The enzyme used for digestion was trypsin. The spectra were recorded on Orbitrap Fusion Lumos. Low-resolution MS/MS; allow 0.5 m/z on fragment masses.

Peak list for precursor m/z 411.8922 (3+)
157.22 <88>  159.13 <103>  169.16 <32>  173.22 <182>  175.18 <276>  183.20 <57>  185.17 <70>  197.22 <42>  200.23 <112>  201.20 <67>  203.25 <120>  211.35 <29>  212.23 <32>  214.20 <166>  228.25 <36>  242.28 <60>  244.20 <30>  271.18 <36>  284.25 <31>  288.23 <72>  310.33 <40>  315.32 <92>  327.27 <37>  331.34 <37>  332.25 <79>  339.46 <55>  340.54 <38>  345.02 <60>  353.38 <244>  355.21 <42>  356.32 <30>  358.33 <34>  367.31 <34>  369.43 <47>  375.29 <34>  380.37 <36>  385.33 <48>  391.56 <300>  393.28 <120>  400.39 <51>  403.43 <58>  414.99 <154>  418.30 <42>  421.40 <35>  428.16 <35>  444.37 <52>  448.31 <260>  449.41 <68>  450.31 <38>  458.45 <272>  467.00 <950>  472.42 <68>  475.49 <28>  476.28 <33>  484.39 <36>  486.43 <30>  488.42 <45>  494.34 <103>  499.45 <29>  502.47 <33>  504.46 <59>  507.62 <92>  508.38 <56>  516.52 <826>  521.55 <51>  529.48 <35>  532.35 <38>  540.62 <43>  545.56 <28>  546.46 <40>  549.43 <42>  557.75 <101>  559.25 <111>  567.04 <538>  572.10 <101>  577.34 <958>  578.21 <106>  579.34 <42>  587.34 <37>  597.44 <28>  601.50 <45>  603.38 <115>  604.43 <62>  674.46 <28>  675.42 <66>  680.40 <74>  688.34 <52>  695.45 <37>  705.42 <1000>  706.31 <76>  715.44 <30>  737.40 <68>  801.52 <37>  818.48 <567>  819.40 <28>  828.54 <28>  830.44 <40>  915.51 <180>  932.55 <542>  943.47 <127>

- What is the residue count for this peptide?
  Number of residues: 10.

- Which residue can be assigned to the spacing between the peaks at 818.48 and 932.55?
  Spacing 114.07 -> asparagine (N), residue mass 114.04.

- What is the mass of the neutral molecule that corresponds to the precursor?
  1232.655 Da, i.e. (m/z − 1.00728) × 3.

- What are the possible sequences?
  TTVNLKEC[+57.0215]IR
Confidence: confident

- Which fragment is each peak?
  - 157.22: y1-H2O
- 175.18: y1
- 185.17: b2-H2O
- 203.25: b2
- 284.25: b3-H2O
- 288.23: y2
- 353.38: y5(2+)
- 448.31: y3
- 449.41: y3 isotope
- 467.00: y7(2+)
- 516.52: y8(2+)
- 559.25: y4-H2O
- 567.04: y9(2+)
- 577.34: y4
- 578.21: y4 isotope
- 705.42: y5
- 706.31: y5 isotope
- 818.48: y6
- 819.40: y6 isotope
- 915.51: y7-NH3
- 932.55: y7

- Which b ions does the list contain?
  b2.